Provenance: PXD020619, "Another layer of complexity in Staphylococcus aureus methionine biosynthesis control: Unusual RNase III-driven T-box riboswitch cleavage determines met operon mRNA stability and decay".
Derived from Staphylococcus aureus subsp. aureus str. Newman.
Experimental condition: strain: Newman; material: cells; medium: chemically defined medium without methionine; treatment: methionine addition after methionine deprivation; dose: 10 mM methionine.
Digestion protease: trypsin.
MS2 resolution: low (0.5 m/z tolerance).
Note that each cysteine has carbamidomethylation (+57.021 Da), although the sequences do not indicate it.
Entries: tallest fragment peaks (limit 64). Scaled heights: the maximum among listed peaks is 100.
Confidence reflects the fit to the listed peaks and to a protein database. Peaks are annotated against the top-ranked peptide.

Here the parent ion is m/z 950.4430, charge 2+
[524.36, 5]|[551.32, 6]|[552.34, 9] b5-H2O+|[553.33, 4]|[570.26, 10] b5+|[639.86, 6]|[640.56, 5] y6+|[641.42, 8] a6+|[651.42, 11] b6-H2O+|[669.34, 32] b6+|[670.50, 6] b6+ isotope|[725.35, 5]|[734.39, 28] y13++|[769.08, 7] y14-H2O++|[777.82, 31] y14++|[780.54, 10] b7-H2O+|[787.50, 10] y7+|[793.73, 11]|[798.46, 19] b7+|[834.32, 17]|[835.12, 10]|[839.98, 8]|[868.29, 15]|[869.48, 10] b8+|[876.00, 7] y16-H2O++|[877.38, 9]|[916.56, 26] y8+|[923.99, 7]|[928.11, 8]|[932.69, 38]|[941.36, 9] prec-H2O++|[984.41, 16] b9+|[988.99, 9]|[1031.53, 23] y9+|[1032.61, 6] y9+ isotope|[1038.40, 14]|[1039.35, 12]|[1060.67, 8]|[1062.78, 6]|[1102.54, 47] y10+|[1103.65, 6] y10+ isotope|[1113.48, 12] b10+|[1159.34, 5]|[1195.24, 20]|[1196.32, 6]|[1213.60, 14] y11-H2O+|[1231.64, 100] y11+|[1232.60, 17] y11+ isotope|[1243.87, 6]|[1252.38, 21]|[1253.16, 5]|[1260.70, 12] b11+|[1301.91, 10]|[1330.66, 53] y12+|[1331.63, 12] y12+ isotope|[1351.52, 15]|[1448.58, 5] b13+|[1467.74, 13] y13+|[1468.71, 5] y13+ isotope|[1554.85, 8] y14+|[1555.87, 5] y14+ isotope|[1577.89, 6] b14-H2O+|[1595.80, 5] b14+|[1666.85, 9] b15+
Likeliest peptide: MTLSHVEADEFSTFASK (99%)
Mods: none | Error: -0.3 ppm | Explained intensity: 68% | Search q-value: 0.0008 | From protein: Uncharacterized protein (NWMN_0534, A0A0H3KB62) | Species: Staphylococcus aureus | Residues whose order the peaks leave open: M1-L3, S12-T13, S16-K17